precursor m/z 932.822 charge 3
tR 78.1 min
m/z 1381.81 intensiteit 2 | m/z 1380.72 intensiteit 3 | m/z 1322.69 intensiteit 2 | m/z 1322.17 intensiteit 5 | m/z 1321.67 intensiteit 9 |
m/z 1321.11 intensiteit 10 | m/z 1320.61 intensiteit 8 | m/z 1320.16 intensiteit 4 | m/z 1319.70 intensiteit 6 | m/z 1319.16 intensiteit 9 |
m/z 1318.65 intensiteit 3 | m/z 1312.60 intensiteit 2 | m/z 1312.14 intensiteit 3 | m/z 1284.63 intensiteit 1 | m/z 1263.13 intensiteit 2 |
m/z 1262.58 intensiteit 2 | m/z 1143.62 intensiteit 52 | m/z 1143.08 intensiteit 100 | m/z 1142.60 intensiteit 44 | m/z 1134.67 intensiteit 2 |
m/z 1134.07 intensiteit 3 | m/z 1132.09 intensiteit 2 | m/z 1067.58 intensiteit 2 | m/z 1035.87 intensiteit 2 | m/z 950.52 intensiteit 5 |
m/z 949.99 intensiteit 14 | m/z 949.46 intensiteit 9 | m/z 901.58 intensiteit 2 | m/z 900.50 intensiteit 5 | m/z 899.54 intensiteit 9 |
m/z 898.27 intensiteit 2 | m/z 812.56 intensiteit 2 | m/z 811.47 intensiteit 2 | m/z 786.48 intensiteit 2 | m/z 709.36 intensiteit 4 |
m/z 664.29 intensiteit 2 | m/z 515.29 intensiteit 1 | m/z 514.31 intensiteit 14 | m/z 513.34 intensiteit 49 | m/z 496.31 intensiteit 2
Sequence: [TMTpro]-TEEFTSGGFRPVIGDATVDPAAVR (confidence 90%)
Modifications: a TMTpro tag on the N-terminus
Intensity explained: 35%
Bond coverage: 5 of 23
Protein: Multifunctional 2-oxoglutarate metabolism enzyme (KY5_5413c, A0A291QFE9)
Species: Streptomyces formicae
Neutral mass: 2795.444 Da
Stretches of unproven order: T1-R10, P11-D15, A16-D19, P20-A22
Fragment ions:
m/z 1381.81 intensiteit 2 y14 M+1 | m/z 1380.72 intensiteit 3 y14 | m/z 1322.69 intensiteit 2 ? | m/z 1322.17 intensiteit 5 ? | m/z 1321.67 intensiteit 9 ? |
m/z 1321.11 intensiteit 10 ? | m/z 1320.61 intensiteit 8 ? | m/z 1320.16 intensiteit 4 ? | m/z 1319.70 intensiteit 6 ? | m/z 1319.16 intensiteit 9 ? |
m/z 1318.65 intensiteit 3 ? | m/z 1312.60 intensiteit 2 ? | m/z 1312.14 intensiteit 3 b23²⁺ | m/z 1284.63 intensiteit 1 ? | m/z 1263.13 intensiteit 2 ? |
m/z 1262.58 intensiteit 2 b22²⁺ | m/z 1143.62 intensiteit 52 ? | m/z 1143.08 intensiteit 100 ? | m/z 1142.60 intensiteit 44 b19²⁺ | m/z 1134.67 intensiteit 2 ? |
m/z 1134.07 intensiteit 3 ? | m/z 1132.09 intensiteit 2 ? | m/z 1067.58 intensiteit 2 ? | m/z 1035.87 intensiteit 2 ? | m/z 950.52 intensiteit 5 ? |
m/z 949.99 intensiteit 14 ? | m/z 949.46 intensiteit 9 b15²⁺ | m/z 901.58 intensiteit 2 ? | m/z 900.50 intensiteit 5 y9 M+1 | m/z 899.54 intensiteit 9 y9 |
m/z 898.27 intensiteit 2 ? | m/z 812.56 intensiteit 2 ? | m/z 811.47 intensiteit 2 ? | m/z 786.48 intensiteit 2 ? | m/z 709.36 intensiteit 4 ? |
m/z 664.29 intensiteit 2 ? | m/z 515.29 intensiteit 1 ? | m/z 514.31 intensiteit 14 y5 M+1 | m/z 513.34 intensiteit 49 y5 | m/z 496.31 intensiteit 2 ?

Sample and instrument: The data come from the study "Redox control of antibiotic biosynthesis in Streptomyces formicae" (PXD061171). The sample material stems from Streptomyces formicae. Sample conditions: material: whole-cell biomass; medium: SFM agar; time: 5 days growth. Peptides were produced with trypsin as the protease. Tandem mass spectra were obtained on Orbitrap Eclipse by means of CID fragmentation. Low-resolution MS/MS; allow 0.5 m/z on fragment masses.